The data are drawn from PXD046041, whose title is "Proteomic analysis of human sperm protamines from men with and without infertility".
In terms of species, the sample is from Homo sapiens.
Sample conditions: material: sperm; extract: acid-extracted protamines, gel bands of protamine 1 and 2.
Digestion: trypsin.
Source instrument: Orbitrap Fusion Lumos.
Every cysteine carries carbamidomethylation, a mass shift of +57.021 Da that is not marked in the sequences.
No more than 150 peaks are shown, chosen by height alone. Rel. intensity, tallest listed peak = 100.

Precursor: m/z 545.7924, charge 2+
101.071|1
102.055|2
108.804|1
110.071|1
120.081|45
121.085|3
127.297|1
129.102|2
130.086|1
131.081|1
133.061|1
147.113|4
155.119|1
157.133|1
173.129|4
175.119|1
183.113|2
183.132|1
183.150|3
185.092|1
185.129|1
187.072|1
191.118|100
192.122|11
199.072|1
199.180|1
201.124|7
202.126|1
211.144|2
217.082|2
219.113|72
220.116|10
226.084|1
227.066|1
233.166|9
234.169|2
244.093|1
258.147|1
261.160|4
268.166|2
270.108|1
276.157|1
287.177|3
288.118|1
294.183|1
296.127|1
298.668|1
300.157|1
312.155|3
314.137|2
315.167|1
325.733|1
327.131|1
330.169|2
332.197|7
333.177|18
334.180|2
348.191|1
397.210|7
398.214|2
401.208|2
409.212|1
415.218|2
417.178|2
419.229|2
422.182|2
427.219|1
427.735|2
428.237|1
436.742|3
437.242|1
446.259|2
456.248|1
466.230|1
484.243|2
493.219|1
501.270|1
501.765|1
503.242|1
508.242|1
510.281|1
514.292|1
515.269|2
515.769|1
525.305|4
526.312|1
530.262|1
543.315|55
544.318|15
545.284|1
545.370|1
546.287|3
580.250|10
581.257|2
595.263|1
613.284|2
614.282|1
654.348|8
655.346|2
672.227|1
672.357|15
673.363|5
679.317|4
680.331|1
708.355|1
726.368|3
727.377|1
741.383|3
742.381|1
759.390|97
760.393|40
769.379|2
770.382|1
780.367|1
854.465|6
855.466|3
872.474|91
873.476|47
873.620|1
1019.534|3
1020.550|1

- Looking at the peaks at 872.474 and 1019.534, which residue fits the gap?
  Observed 147.060, residue mass 147.068, matched to phenylalanine (F).

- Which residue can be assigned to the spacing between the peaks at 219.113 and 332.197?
  For a gap of 113.084, the match is leucine or isoleucine (L/I), with residue mass 113.084.

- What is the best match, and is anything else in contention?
  - AFLSEPIGEK: 99%

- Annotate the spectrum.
  191.118 -> a2+; 759.390 -> y7+; 872.474 -> y8+; 219.113 -> b2+; 543.315 -> y5+; 873.476 -> y8+ 13C; 120.081 -> imm(F); 760.393 -> y7+ 13C; 333.177 -> y3+; 672.357 -> y6+; 544.318 -> y5+ 13C; 192.122 -> a2+ 13C; 220.116 -> b2+ 13C; 233.166 -> internal FL-CO; 654.348 -> y6-H2O+; 397.210 -> internal EPIG; 201.124 -> internal LS; 332.197 -> b3+; 854.465 -> y8-H2O+; 673.363 -> y6+ 13C; 173.129 -> internal LS-CO; 147.113 -> y1+; 525.305 -> y5-H2O+; 261.160 -> internal FL; 436.742 -> y8++; 312.155 -> internal LSE-H2O; 741.383 -> y7-H2O+; 121.085 -> imm(F) 13C; 183.150 -> internal PI-CO; 855.466 -> y8-H2O+ 13C; 1019.534 -> y9+; 655.346 -> y6-H2O+ 13C; 217.082 -> internal SE; 427.735 -> y8-H2O++; 183.113 -> internal LS-H2O; 129.102 -> y1-H2O+; 314.137 -> internal SEP; 330.169 -> internal LSE; 211.144 -> internal PI; 446.259 -> y4+; 102.055 -> imm(E); 419.229 -> b4+; 398.214 -> internal EPIG 13C; 334.180 -> y3+ 13C; 268.166 -> internal PIG; 234.169 -> internal FL-CO 13C; 427.219 -> internal LSEP; 437.242 -> y8++ 13C; 501.270 -> y9-H2O++; 530.262 -> b5-H2O+; 276.157 -> y2+; 258.147 -> y2-H2O+; 130.086 -> y1-NH3+; 199.072 -> internal SE-H2O; 296.127 -> internal SEP-H2O; 526.312 -> y5-H2O+ 13C; 428.237 -> y8-H2O++ 13C; 742.381 -> y7-H2O+ 13C; 202.126 -> internal LS 13C; 300.157 -> internal IGE; 501.765 -> y9-NH3++; 315.167 -> y3-H2O+; 187.072 -> internal GE; 348.191 -> internal FLS

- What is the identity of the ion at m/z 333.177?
  The signal at m/z 333.177 is annotated y3+: the last 3 residues (GEK), charge 1+.

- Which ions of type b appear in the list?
  b2, b3 and b4.